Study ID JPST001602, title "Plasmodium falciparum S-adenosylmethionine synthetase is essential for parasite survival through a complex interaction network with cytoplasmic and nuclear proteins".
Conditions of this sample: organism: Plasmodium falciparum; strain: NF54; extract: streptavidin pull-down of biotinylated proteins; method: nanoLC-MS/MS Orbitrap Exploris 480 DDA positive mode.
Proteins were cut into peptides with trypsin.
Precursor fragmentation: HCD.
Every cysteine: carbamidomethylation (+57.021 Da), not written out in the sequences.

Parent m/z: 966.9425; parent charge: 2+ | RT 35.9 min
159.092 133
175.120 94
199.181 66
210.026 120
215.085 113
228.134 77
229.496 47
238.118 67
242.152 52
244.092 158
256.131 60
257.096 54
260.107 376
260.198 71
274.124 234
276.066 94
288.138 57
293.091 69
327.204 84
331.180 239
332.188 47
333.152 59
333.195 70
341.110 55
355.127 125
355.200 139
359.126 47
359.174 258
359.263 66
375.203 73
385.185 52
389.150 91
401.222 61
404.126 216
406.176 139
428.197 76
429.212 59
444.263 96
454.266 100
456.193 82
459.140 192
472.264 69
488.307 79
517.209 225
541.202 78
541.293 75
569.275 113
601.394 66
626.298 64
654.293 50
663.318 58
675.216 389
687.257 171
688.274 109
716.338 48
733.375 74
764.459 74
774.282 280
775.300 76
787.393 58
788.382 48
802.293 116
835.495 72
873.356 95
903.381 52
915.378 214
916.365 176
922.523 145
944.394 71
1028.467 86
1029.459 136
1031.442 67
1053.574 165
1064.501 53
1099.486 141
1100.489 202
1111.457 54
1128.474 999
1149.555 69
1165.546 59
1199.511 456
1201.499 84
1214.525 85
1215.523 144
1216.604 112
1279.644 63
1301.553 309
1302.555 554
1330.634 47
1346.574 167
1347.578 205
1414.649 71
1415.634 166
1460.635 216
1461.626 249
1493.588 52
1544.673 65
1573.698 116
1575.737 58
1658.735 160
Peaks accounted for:
- 260.20: y2 +IK
- 359.26: y3 +V
- 488.31: y4 +E
- 601.39: y5 +L
- 764.46: y6 +Y
- 835.50: y7 +A
- 922.52: y8 +S
- 1053.57: y9 +M
- 1216.60: y10 +Y
Best match: GNSNDDNYMSAYLEVIK
Confidence: very likely
Modifications: none
Molecular formula: C82H125N21O31S
Monoisotopic mass: 1931.8571 Da
Error: +6.9 ppm
Matched intensity: 7%
Bonds covered: 9 of 16
Order not shown by the fragments: G1-N7, I16-K17